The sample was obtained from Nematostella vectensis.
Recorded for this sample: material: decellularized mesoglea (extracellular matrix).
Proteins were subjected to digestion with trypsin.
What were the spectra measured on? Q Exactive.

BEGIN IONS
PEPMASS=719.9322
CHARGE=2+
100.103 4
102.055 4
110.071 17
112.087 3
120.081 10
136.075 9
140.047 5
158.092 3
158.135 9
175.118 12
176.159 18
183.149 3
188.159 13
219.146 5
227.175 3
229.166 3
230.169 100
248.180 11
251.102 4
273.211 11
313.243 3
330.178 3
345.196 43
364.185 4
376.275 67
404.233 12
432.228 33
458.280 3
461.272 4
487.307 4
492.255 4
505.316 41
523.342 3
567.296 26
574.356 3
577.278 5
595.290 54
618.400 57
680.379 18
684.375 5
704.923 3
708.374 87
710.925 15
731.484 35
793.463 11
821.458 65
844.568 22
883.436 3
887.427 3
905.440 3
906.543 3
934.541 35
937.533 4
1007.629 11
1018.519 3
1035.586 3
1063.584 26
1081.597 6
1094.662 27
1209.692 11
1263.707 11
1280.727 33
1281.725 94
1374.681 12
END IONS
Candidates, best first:
1. (tmt)-DSYLILEK(tmt): confident
Chemical formula: C61[13C]8H113N11[15N]2O19 | Matched intensity: 71% | Backbone bonds with an ion: 7 of 7 | Protein match: AAA+ ATPase domain-containing protein (NEMVEDRAFT_v1g244951, A7SFP4) | Protein positions: 145-152 | Precursor neutral mass: 1437.850 Da | Order not fixed by the main ion series: none
Interpreted peaks:
ion	m/z
cleaved tag	230.169
b4	708.374
y1	376.275
b5	821.458
y3	618.400
b3	595.290
b1	345.196
y2	505.316
b6	934.541
y4	731.484
b2	432.228
y7	1094.662
b7	1063.584
a3	567.296
y5	844.568
a4	680.379
parent-H2O^2+	710.925
a2	404.233
y6	1007.629
a5	793.463
immonium Y	136.075
b3-H2O	577.278
int SYL	364.185
y2-H2O	487.307
immonium E	102.055
int SY	251.102
a7	1035.586
int LI	227.175
a6	906.543